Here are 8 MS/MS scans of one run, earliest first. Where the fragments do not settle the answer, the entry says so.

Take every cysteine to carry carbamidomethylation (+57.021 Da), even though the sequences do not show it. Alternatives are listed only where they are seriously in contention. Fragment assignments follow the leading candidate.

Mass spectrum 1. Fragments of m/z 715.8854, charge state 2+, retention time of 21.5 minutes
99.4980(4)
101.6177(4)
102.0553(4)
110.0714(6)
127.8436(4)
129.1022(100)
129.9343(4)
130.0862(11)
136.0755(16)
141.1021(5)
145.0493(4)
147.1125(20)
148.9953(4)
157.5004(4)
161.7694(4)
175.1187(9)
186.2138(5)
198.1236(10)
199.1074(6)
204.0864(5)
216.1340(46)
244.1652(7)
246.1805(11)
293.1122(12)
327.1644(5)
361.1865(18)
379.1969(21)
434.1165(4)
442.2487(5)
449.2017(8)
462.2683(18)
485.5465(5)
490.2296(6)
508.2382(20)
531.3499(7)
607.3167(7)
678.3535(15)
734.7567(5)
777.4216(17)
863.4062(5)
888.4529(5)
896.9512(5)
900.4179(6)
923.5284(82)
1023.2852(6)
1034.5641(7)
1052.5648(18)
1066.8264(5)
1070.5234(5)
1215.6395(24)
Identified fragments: 129.1022 (y1-18); 923.5284 (y9); 216.1340 (b2); 1215.6395 (y11); 379.1969 (b3); 147.1125 (y1); 508.2382 (b4); 361.1865 (b3-18); 462.2683 (y9(2+)); 1052.5648 (y10); 136.0755 (imm(Y)); 293.1122 (int. YE); 246.1805 (y2); 130.0862 (y1-17); 198.1236 (b2-18); 607.3167 (int. PASHTL); 531.3499 (y5); 1034.5641 (y10-18); 110.0714 (imm(H)); 199.1074 (b2-17); 490.2296 (b4-18); 900.4179 (b8); 102.0553 (imm(E))
Interpretation: SKYEPASHTLAVK (0.99)
Formula: C64H103N17O20
Bond coverage: 6 of 12
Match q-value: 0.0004
Cleavage: one end was not made by the enzyme

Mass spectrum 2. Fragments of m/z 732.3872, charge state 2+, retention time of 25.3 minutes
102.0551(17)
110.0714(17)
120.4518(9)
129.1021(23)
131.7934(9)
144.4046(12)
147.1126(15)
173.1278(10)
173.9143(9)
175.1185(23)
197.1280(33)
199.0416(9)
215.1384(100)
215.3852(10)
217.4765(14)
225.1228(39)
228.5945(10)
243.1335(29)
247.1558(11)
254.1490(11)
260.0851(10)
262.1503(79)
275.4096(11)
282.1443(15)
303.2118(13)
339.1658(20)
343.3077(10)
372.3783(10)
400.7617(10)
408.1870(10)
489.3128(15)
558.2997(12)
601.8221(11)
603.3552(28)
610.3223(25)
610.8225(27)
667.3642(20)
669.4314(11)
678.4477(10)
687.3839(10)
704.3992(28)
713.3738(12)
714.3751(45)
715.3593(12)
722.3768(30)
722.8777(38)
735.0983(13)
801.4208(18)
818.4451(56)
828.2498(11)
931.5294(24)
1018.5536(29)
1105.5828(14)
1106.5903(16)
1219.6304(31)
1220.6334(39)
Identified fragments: 215.1384 (a2); 818.4451 (y7); 225.1228 (b2-18); 1220.6334 (y12+i); 722.8777 (precursor-17(2+)); 1219.6304 (y12); 722.3768 (precursor-18(2+)); 243.1335 (b2); 1018.5536 (y9); 704.3992 (y6); 603.3552 (y5); 610.8225 (y12(2+)+i); 610.3223 (y12(2+)); 931.5294 (y8); 129.1021 (y1-18); 339.1658 (b4-18); 801.4208 (y7-17); 102.0551 (a1); 1106.5903 (y10+i); 147.1126 (y1); 489.3128 (y4); 282.1443 (b3-18); 1105.5828 (y10); 303.2118 (y2); 687.3839 (y6-17)
Interpretation: ELGGSSLNTNSVRK picked at isotope +2 (0.99)
Formula: C59H104N20O23
Bond coverage: 10 of 13
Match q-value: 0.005

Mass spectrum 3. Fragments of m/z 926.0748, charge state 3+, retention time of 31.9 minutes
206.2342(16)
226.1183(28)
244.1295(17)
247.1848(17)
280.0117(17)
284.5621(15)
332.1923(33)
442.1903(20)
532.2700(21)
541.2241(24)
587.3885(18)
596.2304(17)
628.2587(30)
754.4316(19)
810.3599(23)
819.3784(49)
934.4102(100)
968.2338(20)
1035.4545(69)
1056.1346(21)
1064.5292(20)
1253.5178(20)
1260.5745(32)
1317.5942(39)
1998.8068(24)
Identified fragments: 934.4102 (y9); 1035.4545 (y10); 819.3784 (y8); 1317.5942 (y13); 332.1923 (y3); 1260.5745 (y12); 628.2587 (b6); 226.1183 (int. PQ); 541.2241 (int. PEQGE); 810.3599 (b8-18); 532.2700 (y5); 442.1903 (b4)
Interpretation: SPEQGEVTQTEGSEGPQTN(deam)GETAEGQK (0.90)
Formula: C110H174N32O52
Bond coverage: 9 of 26
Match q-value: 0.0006

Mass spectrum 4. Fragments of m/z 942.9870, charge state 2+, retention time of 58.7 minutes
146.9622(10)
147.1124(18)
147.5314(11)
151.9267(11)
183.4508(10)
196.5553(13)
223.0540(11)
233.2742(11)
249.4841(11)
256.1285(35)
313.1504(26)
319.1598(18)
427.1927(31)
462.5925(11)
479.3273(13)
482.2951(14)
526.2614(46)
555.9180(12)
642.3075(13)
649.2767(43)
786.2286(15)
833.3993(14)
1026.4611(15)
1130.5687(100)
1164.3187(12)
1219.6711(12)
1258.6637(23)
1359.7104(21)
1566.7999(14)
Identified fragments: 1130.5687 (y11); 526.2614 (b5); 649.2767 (y6); 256.1285 (b2); 427.1927 (b4); 313.1504 (b3); 1258.6637 (y12); 1359.7104 (y13); 319.1598 (y3); 147.1124 (y1); 1566.7999 (b15); 833.3993 (y8); 482.2951 (int. PTVAI); 1219.6711 (b12-17)
Interpretation: (fo)-QVGNVTKPTVAISQDGDK (0.90)
Formula: C79H133N23O30
Bond coverage: 10 of 17
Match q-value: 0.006

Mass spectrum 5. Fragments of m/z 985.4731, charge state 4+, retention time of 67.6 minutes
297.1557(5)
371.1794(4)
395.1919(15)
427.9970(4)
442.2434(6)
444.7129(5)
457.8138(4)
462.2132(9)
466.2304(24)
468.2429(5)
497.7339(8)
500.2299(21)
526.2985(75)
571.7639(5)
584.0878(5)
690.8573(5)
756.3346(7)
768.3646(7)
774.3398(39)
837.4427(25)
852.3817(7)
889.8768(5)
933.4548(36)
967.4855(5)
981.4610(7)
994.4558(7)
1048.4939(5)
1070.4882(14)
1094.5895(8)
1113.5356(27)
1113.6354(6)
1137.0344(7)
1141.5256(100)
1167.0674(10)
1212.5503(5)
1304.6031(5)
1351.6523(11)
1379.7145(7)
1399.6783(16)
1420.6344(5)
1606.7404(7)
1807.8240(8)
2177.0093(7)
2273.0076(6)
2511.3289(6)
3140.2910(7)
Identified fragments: 1141.5256 (b10); 526.2985 (y5); 774.3398 (b6); 933.4548 (y18(2+)); 1113.5356 (a10); 837.4427 (y8); 466.2304 (int. PPAEA); 500.2299 (b8(2+)); 1399.6783 (y27(2+)); 395.1919 (int. PPAE); 1070.4882 (b9); 1167.0674 (y22(2+)); 1094.5895 (y10); 756.3346 (b6-18); 768.3646 (b14(2+)); 1606.7404 (b15); 1379.7145 (y13); 297.1557 (int. PQA); 468.2429 (int. PIQE)
Interpretation: FPEREDPQAAPPAEAPIQENGEAN(deam)GEVKEPVDPNAPK (0.50); else FPEREDPQAAPPAEAPIQEN(deam)GEANGEVKEPVDPNAPK (0.35)
Same sequence; the site is what is uncertain.

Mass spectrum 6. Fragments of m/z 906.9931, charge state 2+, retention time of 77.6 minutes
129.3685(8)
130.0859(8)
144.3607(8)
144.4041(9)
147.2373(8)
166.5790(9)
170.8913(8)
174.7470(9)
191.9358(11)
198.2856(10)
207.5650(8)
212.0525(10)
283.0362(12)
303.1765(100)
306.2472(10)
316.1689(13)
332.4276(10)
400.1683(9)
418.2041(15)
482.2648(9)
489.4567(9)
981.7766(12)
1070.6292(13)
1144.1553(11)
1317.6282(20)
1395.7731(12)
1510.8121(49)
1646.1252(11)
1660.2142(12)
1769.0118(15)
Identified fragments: 303.1765 (y3); 1510.8121 (b13); 1317.6282 (y12); 418.2041 (y4); 1070.6292 (b9); 1395.7731 (b12)
Interpretation: ILIRPIYSNPPMN(deam)GAR (0.90)
Formula: C81H133N23O22S
Bond coverage: 4 of 15
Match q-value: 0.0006

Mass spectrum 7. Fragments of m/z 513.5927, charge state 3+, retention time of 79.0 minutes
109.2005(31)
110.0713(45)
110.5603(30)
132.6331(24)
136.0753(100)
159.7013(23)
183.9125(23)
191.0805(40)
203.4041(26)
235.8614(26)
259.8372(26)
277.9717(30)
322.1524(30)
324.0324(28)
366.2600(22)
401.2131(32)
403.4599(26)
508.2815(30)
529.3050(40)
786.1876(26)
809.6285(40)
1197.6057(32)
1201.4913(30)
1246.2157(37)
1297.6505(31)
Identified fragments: 136.0753 (imm(Y)); 529.3050 (y4); 401.2131 (y3); 322.1524 (a2); 508.2815 (y8(2+))
Interpretation: YWSSPELFKPER (0.70)

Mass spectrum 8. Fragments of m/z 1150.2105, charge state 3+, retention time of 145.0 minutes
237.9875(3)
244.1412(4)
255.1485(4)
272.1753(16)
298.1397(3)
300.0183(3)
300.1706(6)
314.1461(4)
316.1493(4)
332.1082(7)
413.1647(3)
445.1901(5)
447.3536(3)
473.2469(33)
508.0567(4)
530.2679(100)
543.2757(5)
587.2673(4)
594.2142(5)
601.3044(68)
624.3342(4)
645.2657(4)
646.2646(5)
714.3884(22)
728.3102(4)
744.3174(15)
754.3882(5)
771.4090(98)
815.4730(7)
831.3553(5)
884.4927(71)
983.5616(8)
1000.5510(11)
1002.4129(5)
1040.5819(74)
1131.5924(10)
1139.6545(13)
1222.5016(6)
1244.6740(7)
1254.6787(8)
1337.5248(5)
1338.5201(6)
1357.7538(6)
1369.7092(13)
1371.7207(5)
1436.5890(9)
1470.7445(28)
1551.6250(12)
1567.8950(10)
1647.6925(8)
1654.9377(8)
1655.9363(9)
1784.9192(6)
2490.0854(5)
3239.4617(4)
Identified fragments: no assignments
Interpretation: no reliable match

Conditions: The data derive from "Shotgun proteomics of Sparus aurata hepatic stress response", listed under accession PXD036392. Species sampled: Sparus aurata. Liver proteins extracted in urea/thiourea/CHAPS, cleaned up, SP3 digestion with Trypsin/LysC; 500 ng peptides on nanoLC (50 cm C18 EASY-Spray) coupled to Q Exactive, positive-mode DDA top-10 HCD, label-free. Experimental condition: material: liver; trial: overcrowding; time: 54 days. Proteolytic enzyme: trypsin. Instrument | Q Exactive.